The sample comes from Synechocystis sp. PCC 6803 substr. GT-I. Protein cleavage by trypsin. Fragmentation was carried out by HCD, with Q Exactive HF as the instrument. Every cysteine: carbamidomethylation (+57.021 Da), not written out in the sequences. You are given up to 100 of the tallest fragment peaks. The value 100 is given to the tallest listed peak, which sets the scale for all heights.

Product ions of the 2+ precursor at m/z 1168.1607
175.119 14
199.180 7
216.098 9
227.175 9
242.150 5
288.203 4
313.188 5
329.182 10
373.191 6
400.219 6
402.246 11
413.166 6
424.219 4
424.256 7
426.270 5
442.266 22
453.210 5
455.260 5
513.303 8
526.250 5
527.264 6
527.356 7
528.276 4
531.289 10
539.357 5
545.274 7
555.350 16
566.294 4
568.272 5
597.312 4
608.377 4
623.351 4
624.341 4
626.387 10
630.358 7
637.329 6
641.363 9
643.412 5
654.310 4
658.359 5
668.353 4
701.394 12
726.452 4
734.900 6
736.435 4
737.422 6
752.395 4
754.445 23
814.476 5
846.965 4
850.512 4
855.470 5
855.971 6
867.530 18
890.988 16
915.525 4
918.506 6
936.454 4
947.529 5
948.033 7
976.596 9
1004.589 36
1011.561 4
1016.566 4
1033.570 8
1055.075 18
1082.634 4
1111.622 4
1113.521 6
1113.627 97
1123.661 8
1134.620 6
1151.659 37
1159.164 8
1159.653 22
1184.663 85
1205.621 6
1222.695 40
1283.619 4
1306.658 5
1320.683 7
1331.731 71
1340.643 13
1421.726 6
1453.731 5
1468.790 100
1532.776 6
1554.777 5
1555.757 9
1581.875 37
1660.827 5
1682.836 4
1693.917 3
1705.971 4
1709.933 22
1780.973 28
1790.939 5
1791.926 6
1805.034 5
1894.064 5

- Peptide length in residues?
  Residues: 21.

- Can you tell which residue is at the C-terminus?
  It is arginine (R).

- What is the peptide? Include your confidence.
  LISQIAQLHFAPTTLAVENLR
Estimated confidence: high

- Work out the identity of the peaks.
  y1 = 175.119, a2 = 199.180, int. SQ = 216.098, b2 = 227.175, int. QI = 242.150, y2 = 288.203, int. QIA = 313.188, int. ISQ = 329.182, int. SQIA = 400.219, y3 = 402.246, b4-H2O = 424.256, int. IAQL = 426.270, b4 = 442.266, a5 = 527.356, y4 = 531.289, b5 = 555.350, b6-H2O = 608.377, b6 = 626.387, y5 = 630.358, y6 = 701.394, a7 = 726.452, y13++ = 734.900, b7-H2O = 736.435, b7-NH3 = 737.422, b7 = 754.445, y7 = 814.476, y15-NH3++ = 846.965, y15++ = 855.470, y15++ isotope = 855.971, b8 = 867.530, y16++ = 890.988, y8 = 915.525, y17++ = 947.529, y17++ isotope = 948.033, a9 = 976.596, b9 = 1004.589, y18++ = 1011.561, y9 = 1016.566, y19++ = 1055.075, y20++ = 1111.622, y10 = 1113.627, a10 = 1123.661, b10-NH3 = 1134.620, b10 = 1151.659, prec-H2O++ = 1159.164, prec-NH3++ = 1159.653, y11 = 1184.663, b11 = 1222.695, y12 = 1331.731, y13 = 1468.790, y14 = 1581.875, b16 = 1705.971, y15 = 1709.933, y16 = 1780.973, b17 = 1805.034, y17 = 1894.064

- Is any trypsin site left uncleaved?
  None were missed.

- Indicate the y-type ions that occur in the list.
  y1, y2, y3, y4, y5, y6, y7, y8, y9, y10, y11, y12, y13, y14, y15, y16, y17, y18, y19 and y20.

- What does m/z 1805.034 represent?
  The ion observed at m/z 1805.034 is b17. It represents the first 17 residues (LISQIAQLHFAPTTLAV), charge 1+.